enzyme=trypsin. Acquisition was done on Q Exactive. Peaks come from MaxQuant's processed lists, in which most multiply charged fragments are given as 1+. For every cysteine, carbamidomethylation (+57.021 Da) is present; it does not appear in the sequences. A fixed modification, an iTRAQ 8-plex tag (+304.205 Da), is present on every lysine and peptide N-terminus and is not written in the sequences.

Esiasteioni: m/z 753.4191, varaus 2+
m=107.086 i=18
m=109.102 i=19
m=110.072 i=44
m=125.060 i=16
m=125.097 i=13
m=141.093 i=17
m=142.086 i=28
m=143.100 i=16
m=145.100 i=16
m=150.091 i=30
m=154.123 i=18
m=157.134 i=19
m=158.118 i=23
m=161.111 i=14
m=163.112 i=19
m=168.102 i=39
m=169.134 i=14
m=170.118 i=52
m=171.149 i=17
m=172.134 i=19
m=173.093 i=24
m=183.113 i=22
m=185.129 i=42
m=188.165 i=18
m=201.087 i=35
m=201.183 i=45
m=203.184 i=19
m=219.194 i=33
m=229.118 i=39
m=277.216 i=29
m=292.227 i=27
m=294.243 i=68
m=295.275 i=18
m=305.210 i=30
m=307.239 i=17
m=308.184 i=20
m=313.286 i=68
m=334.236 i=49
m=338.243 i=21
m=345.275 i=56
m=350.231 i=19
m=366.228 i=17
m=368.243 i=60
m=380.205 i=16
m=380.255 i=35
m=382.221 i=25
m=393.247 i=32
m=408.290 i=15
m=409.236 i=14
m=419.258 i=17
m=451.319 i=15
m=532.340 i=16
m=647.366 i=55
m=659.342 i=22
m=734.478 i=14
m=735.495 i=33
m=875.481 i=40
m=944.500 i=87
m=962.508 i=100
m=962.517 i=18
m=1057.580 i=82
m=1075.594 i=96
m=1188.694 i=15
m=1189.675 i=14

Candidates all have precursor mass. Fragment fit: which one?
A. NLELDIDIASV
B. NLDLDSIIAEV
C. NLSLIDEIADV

B, peptide NLDLDSIIAEV. b and y ions matched to peaks: 2 for A, 6 for B and 2 for C.

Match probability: 99%
Ions assigned:
y2-H2O	229.118
whole tag	305.210
b1	419.258
b2	532.340
b3	647.366
b5	875.481
b6-H2O	944.500
b6	962.508
b7-H2O	1057.580
b7	1075.594